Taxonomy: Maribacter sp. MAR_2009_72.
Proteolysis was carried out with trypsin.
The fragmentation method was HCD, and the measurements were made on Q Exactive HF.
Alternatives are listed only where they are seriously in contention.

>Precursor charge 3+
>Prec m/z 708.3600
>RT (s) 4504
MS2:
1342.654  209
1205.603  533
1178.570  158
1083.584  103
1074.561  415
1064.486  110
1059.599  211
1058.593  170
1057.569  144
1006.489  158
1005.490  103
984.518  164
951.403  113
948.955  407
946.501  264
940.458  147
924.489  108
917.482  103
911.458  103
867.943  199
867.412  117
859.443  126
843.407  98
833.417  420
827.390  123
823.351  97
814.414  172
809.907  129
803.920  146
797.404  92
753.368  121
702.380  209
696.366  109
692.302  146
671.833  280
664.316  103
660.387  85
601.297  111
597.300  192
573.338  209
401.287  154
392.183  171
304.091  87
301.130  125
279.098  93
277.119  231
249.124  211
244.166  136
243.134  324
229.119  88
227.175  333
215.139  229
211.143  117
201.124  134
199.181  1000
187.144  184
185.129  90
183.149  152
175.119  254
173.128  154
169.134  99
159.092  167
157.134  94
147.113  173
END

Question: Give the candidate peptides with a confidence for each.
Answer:
1) LLYDIYHMQIMEGDIIR, near certain

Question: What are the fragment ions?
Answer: 199.181 [a(2)] | 1205.603 [y(10)] | 833.417 [y(7)] | 1074.561 [y(9)] | 948.955 [y(15)^2] | 227.175 [b(2)] | 671.833 [y(11)^2] | 946.501 [y(8)] | 175.119 [y(1)] | 702.380 [y(6)] | 1342.654 [y(11)] | 573.338 [y(5)] | 392.183 [int LYD] | 401.287 [y(3)] | 201.124 [int DI-28] | 809.907 [y(13)^2] | 301.130 [int YH] | 753.368 [y(12)^2] | 867.412 [y(14)^2] | 1005.490 [y(16)^2] | 279.098 [int YD] | 229.119 [int DI]

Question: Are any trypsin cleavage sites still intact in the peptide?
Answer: None.

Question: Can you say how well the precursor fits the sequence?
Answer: The deviation from the calculated m/z of 708.3603 is -0.4 ppm.

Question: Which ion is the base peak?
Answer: The ion at m/z 199.181 is a(2), corresponding to the first 2 residues (LL), charge 1+, minus CO.

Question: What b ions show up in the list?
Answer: b2.